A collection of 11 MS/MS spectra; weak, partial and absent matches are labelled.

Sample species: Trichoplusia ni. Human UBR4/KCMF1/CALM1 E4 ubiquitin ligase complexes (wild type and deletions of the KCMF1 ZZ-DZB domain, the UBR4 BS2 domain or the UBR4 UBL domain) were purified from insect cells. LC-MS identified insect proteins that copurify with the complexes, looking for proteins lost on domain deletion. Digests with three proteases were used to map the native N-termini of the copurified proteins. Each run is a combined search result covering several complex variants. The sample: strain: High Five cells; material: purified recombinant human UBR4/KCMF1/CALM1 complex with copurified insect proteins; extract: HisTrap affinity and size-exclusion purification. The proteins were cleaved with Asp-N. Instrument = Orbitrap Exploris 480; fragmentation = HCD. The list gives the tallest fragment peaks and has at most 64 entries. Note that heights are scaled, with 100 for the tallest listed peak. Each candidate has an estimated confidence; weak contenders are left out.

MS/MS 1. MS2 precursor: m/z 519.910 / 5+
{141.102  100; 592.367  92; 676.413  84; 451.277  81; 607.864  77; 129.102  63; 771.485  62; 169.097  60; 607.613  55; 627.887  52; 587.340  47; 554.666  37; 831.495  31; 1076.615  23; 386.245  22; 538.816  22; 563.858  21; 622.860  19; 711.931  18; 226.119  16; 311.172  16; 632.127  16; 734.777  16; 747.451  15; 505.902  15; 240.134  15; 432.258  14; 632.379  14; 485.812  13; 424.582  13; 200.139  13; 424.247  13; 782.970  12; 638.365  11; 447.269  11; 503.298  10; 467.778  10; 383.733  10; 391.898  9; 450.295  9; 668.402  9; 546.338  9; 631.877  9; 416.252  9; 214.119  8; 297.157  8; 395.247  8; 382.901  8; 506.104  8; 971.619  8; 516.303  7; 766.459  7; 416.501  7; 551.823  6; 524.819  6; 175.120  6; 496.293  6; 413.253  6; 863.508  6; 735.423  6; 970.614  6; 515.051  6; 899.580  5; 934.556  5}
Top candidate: APPQAKAAAKPAAAPAGGVAKPKVGKSR - 98%
Annotation:
175.120: y(1)
447.269: y(4)
546.338: y(5)
771.485: y(7)
386.245: y(7)(2+)
899.580: y(8)
450.295: y(8)(2+)
970.614: y(9)
485.812: y(9)(2+)
563.858: y(11)(2+)
592.367: y(12)(2+)
395.247: y(12)(3+)
627.887: y(13)(2+)
676.413: y(14)(2+)
451.277: y(14)(3+)
711.931: y(15)(2+)
747.451: y(16)(2+)
782.970: y(17)(2+)
831.495: y(18)(2+)
554.666: y(18)(3+)
668.402: y(22)(3+)
734.777: y(24)(3+)
169.097: b(2)
735.423: b(8)
934.556: b(10)
467.778: b(10)(2+)
516.303: b(11)(2+)
551.823: b(12)(2+)
587.340: b(13)(2+)
391.898: b(13)(3+)
622.860: b(14)(2+)
141.102: a(2)
200.139: int AK
214.119: int AAA
226.119: int PQ
240.134: int PAA
297.157: int PQA
311.172: int PAAA

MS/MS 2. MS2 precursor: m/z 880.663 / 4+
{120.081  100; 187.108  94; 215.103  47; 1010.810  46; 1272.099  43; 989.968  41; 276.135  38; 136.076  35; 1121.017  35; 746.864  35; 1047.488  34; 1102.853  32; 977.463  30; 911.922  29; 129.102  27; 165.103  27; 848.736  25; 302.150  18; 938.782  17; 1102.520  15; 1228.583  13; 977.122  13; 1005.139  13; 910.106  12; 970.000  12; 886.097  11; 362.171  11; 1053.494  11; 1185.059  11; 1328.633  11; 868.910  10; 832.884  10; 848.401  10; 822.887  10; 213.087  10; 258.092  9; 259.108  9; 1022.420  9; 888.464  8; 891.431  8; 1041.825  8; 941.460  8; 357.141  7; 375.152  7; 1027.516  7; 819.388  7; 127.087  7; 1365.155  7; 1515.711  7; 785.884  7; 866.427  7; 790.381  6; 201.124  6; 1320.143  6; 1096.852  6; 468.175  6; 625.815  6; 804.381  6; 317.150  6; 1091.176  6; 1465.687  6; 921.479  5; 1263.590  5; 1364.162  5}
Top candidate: DVFQTDSAISSKFNGVSAGN[+0.9840]GRTGEERYLEPW isolated at M+1 - 85%; alternatively anything else - 15%
Annotation:
302.150: y(2)
746.864: y(12)(2+)
804.381: y(13)(2+)
832.884: y(14)(2+)
911.922: y(16)(2+)
989.968: y(18)(2+)
215.103: b(2)
362.171: b(3)
977.463: b(9)
790.381: b(15)-H2O(2+)
187.108: a(2)
201.124: int IS
276.135: int FQ
375.152: int TDSA
120.081: imm F
136.076: imm Y

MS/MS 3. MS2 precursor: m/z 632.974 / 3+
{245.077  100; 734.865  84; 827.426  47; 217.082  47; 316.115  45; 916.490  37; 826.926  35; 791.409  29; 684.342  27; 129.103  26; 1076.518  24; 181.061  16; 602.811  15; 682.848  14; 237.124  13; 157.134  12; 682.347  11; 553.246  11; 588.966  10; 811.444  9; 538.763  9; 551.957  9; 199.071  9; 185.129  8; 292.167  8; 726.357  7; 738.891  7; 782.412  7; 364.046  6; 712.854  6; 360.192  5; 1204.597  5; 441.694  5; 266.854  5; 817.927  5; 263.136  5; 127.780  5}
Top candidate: DEAITYKC[+57.0215]PKDREGKS - 90%
Annotation:
916.490: y(8)
1076.518: y(9)
538.763: y(9)(2+)
602.811: y(10)(2+)
684.342: y(11)(2+)
734.865: y(12)(2+)
791.409: y(13)(2+)
826.926: y(14)(2+)
245.077: b(2)
316.115: b(3)
726.357: y(12)-NH3(2+)
817.927: y(14)-H2O(2+)
217.082: a(2)
157.134: int AI-CO
185.129: int AI
292.167: int YK
553.246: int TYKC[+57.0215]
827.426: y(14)(2+)+i

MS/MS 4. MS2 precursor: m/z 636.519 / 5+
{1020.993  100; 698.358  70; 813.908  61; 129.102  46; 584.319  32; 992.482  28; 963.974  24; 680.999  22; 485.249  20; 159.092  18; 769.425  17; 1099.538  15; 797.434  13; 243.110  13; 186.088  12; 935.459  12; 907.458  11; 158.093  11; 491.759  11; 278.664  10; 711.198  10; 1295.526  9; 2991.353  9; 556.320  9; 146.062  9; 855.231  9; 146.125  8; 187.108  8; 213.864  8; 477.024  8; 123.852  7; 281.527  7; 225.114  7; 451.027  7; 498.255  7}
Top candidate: DRGVGVNVNAGVGGGGWGEEEERKPRPIGTE - 90%
Annotation:
769.425: y(7)
813.908: y(14)(2+)
935.459: y(16)(2+)
963.974: y(17)(2+)
992.482: y(18)(2+)
1020.993: y(19)(2+)
680.999: y(19)(3+)
485.249: b(5)
584.319: b(6)
698.358: b(7)
797.434: b(8)
491.759: b(10)(2+)
498.255: y(5)-H2O
556.320: a(6)
158.093: int NA-CO
186.088: int NA
243.110: int NAG
159.092: imm W

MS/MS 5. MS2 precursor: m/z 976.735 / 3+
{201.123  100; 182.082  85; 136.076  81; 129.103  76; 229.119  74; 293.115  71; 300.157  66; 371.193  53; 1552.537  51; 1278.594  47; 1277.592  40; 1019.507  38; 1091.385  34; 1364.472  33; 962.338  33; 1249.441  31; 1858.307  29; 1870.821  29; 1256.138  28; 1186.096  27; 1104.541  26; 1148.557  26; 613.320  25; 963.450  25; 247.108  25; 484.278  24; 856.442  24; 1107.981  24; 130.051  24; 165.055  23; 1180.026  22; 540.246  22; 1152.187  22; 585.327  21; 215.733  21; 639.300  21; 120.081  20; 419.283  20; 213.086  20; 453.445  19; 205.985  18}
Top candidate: DLAALEKDYEEVGMDSAEGEGEGAEEY plus a sodium ion in place of a proton (+21.982 Da), site not determined - 90%
Annotation:
182.082: y(1)
962.338: y(9)
1091.385: y(10)
1249.441: y(12)
1364.472: y(13)
1552.537: y(15)
229.119: b(2)
300.157: b(3)
371.193: b(4)
484.278: b(5)
613.320: b(6)
856.442: b(8)
1019.507: b(9)
1148.557: b(10)
1277.592: b(11)
639.300: b(11)(2+)
293.115: y(2)-H2O
201.123: a(2)
585.327: a(6)
136.076: imm Y
1278.594: b(11)+i

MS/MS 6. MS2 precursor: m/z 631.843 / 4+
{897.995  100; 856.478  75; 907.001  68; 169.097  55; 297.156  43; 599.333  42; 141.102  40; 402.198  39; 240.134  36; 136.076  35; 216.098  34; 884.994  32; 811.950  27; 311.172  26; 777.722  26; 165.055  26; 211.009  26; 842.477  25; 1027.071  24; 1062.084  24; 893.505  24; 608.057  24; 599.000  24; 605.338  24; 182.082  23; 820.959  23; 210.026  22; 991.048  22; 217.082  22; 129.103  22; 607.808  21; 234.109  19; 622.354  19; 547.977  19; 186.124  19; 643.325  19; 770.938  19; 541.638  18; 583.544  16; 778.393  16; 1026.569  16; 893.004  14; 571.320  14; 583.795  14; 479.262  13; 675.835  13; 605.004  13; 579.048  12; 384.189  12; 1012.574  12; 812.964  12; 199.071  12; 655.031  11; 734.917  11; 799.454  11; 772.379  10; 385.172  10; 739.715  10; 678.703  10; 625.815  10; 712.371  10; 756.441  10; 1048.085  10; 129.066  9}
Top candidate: GTLKKDRIREEAAATATPAAAPAQS - 90%
Annotation:
234.109: y(2)
402.198: y(4)
734.917: b(13)(2+)
820.959: b(15)(2+)
856.478: b(16)(2+)
571.320: b(16)(3+)
907.001: b(17)(2+)
605.004: b(17)(3+)
991.048: b(19)(2+)
1026.569: b(20)(2+)
1062.084: b(21)(2+)
216.098: y(2)-H2O
217.082: y(2)-NH3
384.189: y(4)-H2O
385.172: y(4)-NH3
811.950: b(15)-H2O(2+)
897.995: b(17)-H2O(2+)
240.134: int PAA
297.156: int PAQ
311.172: int PAAA
479.262: int PAAAPA
605.338: b(17)(3+)+i
1027.071: b(20)(2+)+i

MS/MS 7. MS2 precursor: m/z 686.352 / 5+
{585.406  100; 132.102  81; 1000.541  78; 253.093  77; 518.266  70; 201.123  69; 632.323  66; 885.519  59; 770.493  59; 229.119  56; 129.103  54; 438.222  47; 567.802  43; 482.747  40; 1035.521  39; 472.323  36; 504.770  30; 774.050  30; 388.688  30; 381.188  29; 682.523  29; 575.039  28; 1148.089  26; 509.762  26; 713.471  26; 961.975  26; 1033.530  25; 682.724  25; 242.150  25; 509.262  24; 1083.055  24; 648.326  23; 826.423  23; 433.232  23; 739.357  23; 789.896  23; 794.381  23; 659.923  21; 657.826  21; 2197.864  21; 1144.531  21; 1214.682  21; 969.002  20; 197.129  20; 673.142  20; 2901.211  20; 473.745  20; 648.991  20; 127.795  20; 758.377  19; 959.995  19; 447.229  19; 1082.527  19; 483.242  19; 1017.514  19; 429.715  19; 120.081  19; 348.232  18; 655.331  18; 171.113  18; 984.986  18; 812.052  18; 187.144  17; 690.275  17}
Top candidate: DHKPTNTVAAVEVEN[+0.9840]NKHVETLDDGQLRALL - 45%; alternatively DHKPTNTVAAVEVENN[+0.9840]KHVETLDDGQLRALL - 45%
The site of the modification is ambiguous.
Annotation for the first candidate:
132.102: y(1)
472.323: y(4)
585.406: y(5)
713.471: y(6)
770.493: y(7)
885.519: y(8)
1000.541: y(9)
1214.682: y(11)
969.002: y(17)(2+)
1033.530: y(18)(2+)
1083.055: y(19)(2+)
253.093: b(2)
381.188: b(3)
794.381: b(7)
447.229: b(8)(2+)
482.747: b(9)(2+)
1035.521: b(10)
518.266: b(10)(2+)
567.802: b(11)(2+)
632.323: b(12)(2+)
959.995: y(17)-H2O(2+)
388.688: b(7)-H2O(2+)
438.222: b(8)-H2O(2+)
473.745: b(9)-H2O(2+)
1017.514: b(10)-H2O
509.262: b(10)-H2O(2+)
984.986: b(18)-NH3(2+)
171.113: int VA
201.123: int TV
229.119: int VE
242.150: int QL
509.762: b(10)-H2O(2+)+i

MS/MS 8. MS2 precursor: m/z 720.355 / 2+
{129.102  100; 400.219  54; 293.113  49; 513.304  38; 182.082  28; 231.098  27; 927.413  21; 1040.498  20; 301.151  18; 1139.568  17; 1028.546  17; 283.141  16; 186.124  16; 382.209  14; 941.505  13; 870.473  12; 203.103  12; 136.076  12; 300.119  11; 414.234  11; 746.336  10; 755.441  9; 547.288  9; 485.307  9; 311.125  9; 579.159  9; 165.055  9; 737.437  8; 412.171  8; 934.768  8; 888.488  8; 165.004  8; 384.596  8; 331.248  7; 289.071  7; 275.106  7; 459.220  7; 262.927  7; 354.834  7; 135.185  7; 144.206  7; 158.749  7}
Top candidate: DGKVIKNN[+0.9840]ASTEY - 95%
Annotation:
182.082: y(1)
311.125: y(2)
412.171: y(3)
927.413: y(8)
1040.498: y(9)
1139.568: y(10)
301.151: b(3)
400.219: b(4)
513.304: b(5)
755.441: b(7)
870.473: b(8)
941.505: b(9)
1028.546: b(10)
293.113: y(2)-H2O
283.141: b(3)-H2O
382.209: b(4)-H2O
737.437: b(7)-H2O
485.307: a(5)
186.124: int GK
203.103: int TE-CO
231.098: int TE
136.076: imm Y

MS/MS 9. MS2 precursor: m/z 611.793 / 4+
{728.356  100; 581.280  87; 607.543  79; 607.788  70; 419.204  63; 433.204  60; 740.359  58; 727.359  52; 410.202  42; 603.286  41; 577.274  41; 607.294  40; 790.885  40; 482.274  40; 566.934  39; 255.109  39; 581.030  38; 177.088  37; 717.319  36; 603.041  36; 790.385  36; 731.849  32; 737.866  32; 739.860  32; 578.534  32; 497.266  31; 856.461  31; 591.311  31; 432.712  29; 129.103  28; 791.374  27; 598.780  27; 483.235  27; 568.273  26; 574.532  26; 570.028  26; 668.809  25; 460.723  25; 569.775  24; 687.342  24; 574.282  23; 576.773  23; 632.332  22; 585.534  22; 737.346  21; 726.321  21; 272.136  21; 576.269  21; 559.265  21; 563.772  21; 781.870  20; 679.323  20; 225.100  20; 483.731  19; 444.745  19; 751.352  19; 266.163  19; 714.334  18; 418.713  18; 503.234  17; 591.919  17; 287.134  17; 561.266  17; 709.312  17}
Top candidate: DRPLMNHTGGEQN[+0.9840]HKHKTGQAS - 80%; alternatively DRPLMNHTGGEQNHKHKTGQAS isolated at M+1 - 10%
Deamidation and a 13C precursor both add about 1 Da.
Annotation for the first candidate:
177.088: y(2)
591.311: y(6)
856.461: y(8)
497.266: y(9)(2+)
740.359: y(14)(2+)
272.136: b(2)
482.274: b(4)
727.359: b(6)
432.712: b(7)(2+)
483.235: b(8)(2+)
668.809: b(12)(2+)
726.321: b(13)(2+)
287.134: y(3)-H2O
574.282: y(6)-NH3
781.870: y(15)-H2O(2+)
255.109: b(2)-NH3
503.234: b(9)-NH3(2+)
717.319: b(13)-H2O(2+)
607.294: prec-H2O(4+)
607.543: prec-NH3(4+)
266.163: int HK
607.788: prec-NH3(4+)+i

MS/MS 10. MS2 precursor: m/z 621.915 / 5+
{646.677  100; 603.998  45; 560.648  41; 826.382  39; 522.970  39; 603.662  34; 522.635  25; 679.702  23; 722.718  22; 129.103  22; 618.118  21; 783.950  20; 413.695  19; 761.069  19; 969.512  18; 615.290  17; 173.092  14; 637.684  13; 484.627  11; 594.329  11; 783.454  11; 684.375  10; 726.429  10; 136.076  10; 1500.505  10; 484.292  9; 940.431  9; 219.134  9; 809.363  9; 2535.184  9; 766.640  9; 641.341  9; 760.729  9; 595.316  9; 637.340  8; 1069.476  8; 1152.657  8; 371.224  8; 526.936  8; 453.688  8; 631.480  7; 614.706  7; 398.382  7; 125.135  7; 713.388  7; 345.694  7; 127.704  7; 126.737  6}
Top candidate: DVRSN[+0.9840]RVRALLGLNNEEVENPNYRNY - 65%; alternatively DVRSNRVRALLGLN[+0.9840]NEEVENPNYRNY - 5%; alternatively anything else - 30%
The site of the modification is ambiguous.
Annotation for the first candidate:
615.290: y(4)
826.382: y(6)
413.695: y(6)(2+)
940.431: y(7)
1069.476: y(8)
726.429: b(13)(2+)
484.627: b(13)(3+)
783.454: b(14)(2+)
522.635: b(14)(3+)
560.648: b(15)(3+)
603.662: b(16)(3+)
969.512: b(17)(2+)
646.677: b(17)(3+)
679.702: b(18)(3+)
722.718: b(19)(3+)
760.729: b(20)(3+)
809.363: y(6)-NH3
136.076: imm Y
522.970: b(14)(3+)+i
603.998: b(16)(3+)+i
761.069: b(20)(3+)+i
783.950: b(14)(2+)+i

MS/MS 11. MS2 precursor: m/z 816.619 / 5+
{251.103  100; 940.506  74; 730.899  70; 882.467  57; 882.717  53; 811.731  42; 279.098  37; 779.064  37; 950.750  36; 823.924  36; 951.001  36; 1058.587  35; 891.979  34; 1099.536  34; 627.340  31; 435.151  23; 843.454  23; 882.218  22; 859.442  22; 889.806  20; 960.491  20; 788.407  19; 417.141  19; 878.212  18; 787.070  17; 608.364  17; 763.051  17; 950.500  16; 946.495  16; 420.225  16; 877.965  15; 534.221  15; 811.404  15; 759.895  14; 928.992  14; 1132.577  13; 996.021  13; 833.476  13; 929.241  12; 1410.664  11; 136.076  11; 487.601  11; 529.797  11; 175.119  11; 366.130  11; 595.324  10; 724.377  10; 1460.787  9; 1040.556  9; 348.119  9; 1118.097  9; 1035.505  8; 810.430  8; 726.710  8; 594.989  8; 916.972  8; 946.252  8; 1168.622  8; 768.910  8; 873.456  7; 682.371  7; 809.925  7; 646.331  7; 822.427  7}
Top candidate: DYSSVPAGRSATFAPPHTGVAQPPPQPPHAPQPQPHAKR isolated at M+2 - 90%
Annotation:
175.119: y(1)
608.364: y(5)
833.476: y(7)
1058.587: y(9)
529.797: y(9)(2+)
682.371: y(12)(2+)
1460.787: y(13)
730.899: y(13)(2+)
487.601: y(13)(3+)
843.454: y(15)(2+)
891.979: y(16)(2+)
594.989: y(16)(3+)
940.506: y(17)(2+)
627.340: y(17)(3+)
1118.097: y(21)(2+)
1168.622: y(22)(2+)
889.806: y(25)(3+)
279.098: b(2)
366.130: b(3)
1410.664: b(14)
1035.505: b(21)(2+)
1099.536: b(22)(2+)
996.021: y(18)-NH3(2+)
348.119: b(3)-H2O
435.151: b(4)-H2O
534.221: b(5)-H2O
251.103: a(2)
420.225: int QPPP
136.076: imm Y
595.324: y(16)(3+)+i